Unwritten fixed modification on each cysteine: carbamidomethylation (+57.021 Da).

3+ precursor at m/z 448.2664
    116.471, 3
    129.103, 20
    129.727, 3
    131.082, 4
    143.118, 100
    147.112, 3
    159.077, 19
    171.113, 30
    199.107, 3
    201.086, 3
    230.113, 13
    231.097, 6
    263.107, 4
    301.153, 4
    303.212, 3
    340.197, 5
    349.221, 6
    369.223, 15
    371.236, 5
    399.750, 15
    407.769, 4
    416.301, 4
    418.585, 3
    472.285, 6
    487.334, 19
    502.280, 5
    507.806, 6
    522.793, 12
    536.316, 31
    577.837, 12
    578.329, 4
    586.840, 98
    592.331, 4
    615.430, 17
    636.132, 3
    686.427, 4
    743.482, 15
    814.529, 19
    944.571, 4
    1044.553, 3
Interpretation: AVTGAEAQKALRK (confident)
Modifications: none
Chemical formula: C57H103N19O18
Monoisotopic mass: 1341.7728 Da
Precursor mass error: +3.4 ppm
Matched intensity: 80%
Organism: Homo sapiens
Precursor neutral mass: 1341.777 Da
Labelled peaks:
mz,ion
147.112,y1 +K
303.212,y2 +R
416.301,y3 +L
487.334,y4 +A
615.430,y5 +K
743.482,y6 +Q
814.529,y7 +A
407.769,y7++
472.285,y8++ +E
507.806,y9++ +A
536.316,y10++ +G
586.840,y11++ +T
171.113,b2 +AV
129.103,y1-H2O
577.837,y11-H2O++
578.329,y11-NH3++
143.118,a2
131.082,internal TG-CO
159.077,internal TG
201.086,internal AE
230.113,internal TGA

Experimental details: The sample originates from Homo sapiens. Experimental condition: strain: SUP-B15; material: cells; extract: HLA class I bound peptides (immunoprecipitation); method: Q Exactive. Precursors were fragmented using HCD.